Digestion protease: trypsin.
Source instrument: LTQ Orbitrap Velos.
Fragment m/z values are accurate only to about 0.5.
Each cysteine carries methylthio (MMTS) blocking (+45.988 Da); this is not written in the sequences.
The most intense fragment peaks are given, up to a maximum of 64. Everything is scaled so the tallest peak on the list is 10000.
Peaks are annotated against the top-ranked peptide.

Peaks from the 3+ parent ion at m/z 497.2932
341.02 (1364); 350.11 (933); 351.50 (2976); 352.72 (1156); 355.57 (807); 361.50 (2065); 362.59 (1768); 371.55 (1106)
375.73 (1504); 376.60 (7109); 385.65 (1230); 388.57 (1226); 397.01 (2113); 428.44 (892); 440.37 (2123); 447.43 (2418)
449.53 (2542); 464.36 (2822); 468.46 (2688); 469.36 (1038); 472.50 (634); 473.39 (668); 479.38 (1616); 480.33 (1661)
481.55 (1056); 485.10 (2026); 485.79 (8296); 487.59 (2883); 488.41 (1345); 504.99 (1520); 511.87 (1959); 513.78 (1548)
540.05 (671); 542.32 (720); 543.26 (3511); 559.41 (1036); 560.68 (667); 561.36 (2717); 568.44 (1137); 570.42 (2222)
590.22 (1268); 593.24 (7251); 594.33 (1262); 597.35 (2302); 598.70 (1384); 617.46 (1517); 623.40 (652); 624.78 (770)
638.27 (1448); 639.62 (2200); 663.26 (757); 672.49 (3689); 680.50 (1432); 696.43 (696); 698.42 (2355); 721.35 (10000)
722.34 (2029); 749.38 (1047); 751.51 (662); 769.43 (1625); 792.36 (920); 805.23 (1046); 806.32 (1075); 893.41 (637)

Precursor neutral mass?
(m/z − 1.00728) × 3 = 1488.858 Da.

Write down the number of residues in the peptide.
13 residues.

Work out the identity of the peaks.
y4+ = 464.36; y5+ = 593.24; y6+ = 721.35; y6++ = 361.50; y7+ = 792.36; y7++ = 397.01; y8+ = 893.41; y8++ = 447.43; y9++ = 511.87; y10++ = 568.44; y11++ = 624.78; b4+ = 468.46; b5+ = 597.35; b6+ = 698.42; b7+ = 769.43; b8++ = 449.53; b9++ = 513.78; b10++ = 570.42; b12++ = 672.49; b7-H2O+ = 751.51; b12-H2O++ = 663.26; b4+ M+1 = 469.36; y5+ M+1 = 594.33; y6+ M+1 = 722.34

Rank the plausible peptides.
KILIETAQELGFK, confident